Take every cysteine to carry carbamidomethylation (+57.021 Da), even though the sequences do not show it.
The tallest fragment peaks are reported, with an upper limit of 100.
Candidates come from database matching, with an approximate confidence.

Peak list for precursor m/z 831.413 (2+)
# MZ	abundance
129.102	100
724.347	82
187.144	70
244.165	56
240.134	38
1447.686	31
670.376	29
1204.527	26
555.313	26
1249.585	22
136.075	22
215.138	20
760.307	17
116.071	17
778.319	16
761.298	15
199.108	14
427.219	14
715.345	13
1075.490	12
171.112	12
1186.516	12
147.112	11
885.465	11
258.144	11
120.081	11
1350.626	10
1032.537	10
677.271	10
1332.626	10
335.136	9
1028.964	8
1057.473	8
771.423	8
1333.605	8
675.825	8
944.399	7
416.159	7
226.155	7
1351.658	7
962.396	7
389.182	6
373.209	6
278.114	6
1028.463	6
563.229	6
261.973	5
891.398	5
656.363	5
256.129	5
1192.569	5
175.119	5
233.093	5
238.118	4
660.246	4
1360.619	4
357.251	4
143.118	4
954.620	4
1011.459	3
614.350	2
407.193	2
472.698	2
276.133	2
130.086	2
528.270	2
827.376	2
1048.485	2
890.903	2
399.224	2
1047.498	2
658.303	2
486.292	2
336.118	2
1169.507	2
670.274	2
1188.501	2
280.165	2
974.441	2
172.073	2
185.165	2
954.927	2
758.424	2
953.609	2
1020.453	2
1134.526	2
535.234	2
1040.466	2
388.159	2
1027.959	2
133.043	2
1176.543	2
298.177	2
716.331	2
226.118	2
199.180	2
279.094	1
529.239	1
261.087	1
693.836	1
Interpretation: TLPTGCFNTPSIEKP (prob. 99%)
Calculated mass: 1660.8131 Da; Bond coverage: 12 of 14; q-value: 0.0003; Protein's organism: Mus musculus; Precursor neutral mass: 1660.811 Da; Stretches of unproven order: T1-L2, P10-S11
Fragment matches:
- 116.071: y1
- 244.165: y2
- 373.209: y3
- 486.292: y4
- 670.376: y6
- 771.423: y7
- 885.465: y8
- 1032.537: y9
- 1192.569: y10
- 1249.585: y11
- 1350.626: y12
- 675.825: y12^2+
- 1447.686: y13
- 724.347: y13^2+
- 215.138: b2
- 891.398: b8
- 1176.543: b11
- 226.155: y2-18
- 555.313: y5-18
- 1332.626: y12-18
- 1333.605: y12-17
- 715.345: y13-18^2+
- 974.441: b9-18
- 187.144: a2
- 171.112: int. PT-28
- 199.108: int. PT
- 238.118: int. PTG-18
- 240.134: int. EK-18
- 256.129: int. PTG
- 258.144: int. EK
- 280.165: int. PSI-18
- 298.177: int. PSI
- 399.224: int. TPSI
- 416.159: int. PTGC
- 427.219: int. PSIE
- 563.229: int. PTGCF
- 677.271: int. PTGCFN
- 120.081: Imm-F
- 133.043: Imm-C(cam)

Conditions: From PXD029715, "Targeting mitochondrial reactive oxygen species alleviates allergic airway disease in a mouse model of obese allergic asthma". Organisms in this study: Bos taurus and Mus musculus. Experimental condition: material: lung tissue; extract: DCP-Bio1 pull-down of cysteine-sulfenylated proteins. The digestion used trypsin. The peptides were measured on Q Exactive Plus.